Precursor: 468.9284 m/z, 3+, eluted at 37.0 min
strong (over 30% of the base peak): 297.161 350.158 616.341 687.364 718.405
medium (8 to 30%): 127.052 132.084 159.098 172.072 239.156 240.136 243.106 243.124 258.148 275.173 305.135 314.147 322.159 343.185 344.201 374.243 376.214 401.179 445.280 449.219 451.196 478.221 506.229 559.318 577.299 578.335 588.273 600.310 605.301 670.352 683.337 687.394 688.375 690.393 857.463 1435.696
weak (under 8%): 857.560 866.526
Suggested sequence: WYVVGLAGNAVQK (very high)
Elemental formula: C66H101N17O17; Calculated mass: 1403.7561 Da; Precursor error: +5.1 ppm; Stretches of unproven order: W1-V3, V4-G5, Q12-K13
Identified fragments:
275.173: y2
374.243: y3
445.280: y4
559.318: y5
616.341: y6
449.219: b3
605.301: b5
718.405: b6
258.148: y2-17
670.352: y7-17
322.159: a2
314.147: int AGNA

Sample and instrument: The origin of the sample is Mus musculus. The study identifies urinary proteins that rise when proximal tubular endocytic uptake via megalin is lost. Urine from conditional megalin knockout mice was compared with control mice, and urine from cilastatin-treated C57BL/6J mice with vehicle-treated mice, with four mice per group and two injections per sample. Experimental condition: material: urine. The sample was digested using trypsin. Acquisition instrument: TripleTOF 5600.